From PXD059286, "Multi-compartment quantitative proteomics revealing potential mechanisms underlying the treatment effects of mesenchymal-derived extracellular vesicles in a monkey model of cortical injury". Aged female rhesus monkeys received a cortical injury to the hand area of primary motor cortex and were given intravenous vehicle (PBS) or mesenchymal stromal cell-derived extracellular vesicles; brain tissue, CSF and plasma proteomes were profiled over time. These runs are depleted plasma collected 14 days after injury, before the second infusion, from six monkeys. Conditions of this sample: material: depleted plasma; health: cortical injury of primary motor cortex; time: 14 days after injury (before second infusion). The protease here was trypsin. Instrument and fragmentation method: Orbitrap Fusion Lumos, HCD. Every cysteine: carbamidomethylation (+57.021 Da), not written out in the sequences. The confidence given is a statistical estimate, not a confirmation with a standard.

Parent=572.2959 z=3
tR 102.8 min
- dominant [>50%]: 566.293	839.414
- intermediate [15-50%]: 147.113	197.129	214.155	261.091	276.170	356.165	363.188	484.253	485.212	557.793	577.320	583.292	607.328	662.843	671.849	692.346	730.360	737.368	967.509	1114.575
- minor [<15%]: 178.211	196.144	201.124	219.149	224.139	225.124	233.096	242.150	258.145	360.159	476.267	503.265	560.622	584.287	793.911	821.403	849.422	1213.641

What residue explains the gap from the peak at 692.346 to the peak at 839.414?
The two peaks differ by 147.068; this matches phenylalanine (F), residue mass 147.068.

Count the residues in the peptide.
The peptide is 14 residues long.

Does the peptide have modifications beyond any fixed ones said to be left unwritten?
Modifications to report: none.

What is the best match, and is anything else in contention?
QLMEVFKFDTISEK [confident]

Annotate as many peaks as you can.
y1: 147.113
y3: 363.188
y4: 476.267
y5: 577.320
y6: 692.346
y7: 839.414
y8: 967.509
y9: 1114.575
y9 2+: 557.793
y10: 1213.641
y10 2+: 607.328
y11 2+: 671.849
y12 2+: 737.368
y13 2+: 793.911
b2: 242.150
y2-H2O: 258.145
y7-H2O: 821.403
y11-H2O 2+: 662.843
b2-H2O: 224.139
b2-NH3: 225.124
b3-NH3: 356.165
b5-H2O: 583.292
b6-H2O: 730.360
b8-H2O 2+: 503.265
a2: 214.155
precursor-H2O 3+: 566.293
internal-IS: 201.124
internal-ME-CO: 233.096
internal-ME: 261.091
internal-FK: 276.170
internal-MEV: 360.159